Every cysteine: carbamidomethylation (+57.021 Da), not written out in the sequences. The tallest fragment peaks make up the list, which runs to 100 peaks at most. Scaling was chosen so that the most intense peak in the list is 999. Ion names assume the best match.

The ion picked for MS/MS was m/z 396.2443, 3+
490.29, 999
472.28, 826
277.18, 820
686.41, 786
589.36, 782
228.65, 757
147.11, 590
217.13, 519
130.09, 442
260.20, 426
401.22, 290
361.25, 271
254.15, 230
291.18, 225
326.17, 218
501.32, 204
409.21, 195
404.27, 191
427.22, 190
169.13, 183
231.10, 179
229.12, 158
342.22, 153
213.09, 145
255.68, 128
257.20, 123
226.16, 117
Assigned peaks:
y1 147.11
y2 260.20
y3 361.25
y4 490.29
y5 589.36
y6 686.41
b2 257.20
b4 501.32
y1-17 130.09
y4-18 472.28
b5-17^2 291.18
int(ET-18) 213.09
int(KP) 226.16
int(VE) 229.12
int(ET) 231.10
int(PVE) 326.17
int(PVET) 427.22
Candidates:
1. KKPFPVETLK - 0.99
Modified residues: none
Molecular formula: C57H95N13O14
Monoisotopic mass: 1185.7121 Da
Share of listed intensity explained: 66%
Source protein: Titin (Ttn, A2ASS6)
Order not fixed by the main ion series: P3-F4

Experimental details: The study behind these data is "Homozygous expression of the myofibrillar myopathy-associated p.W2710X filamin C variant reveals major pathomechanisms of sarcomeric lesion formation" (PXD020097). organism=Mus musculus. Sample details: material: soleus muscle fiber sarcoplasm, laser-microdissected; extract: tryptic digest. Protease: trypsin. Note that the instrument was Q Exactive.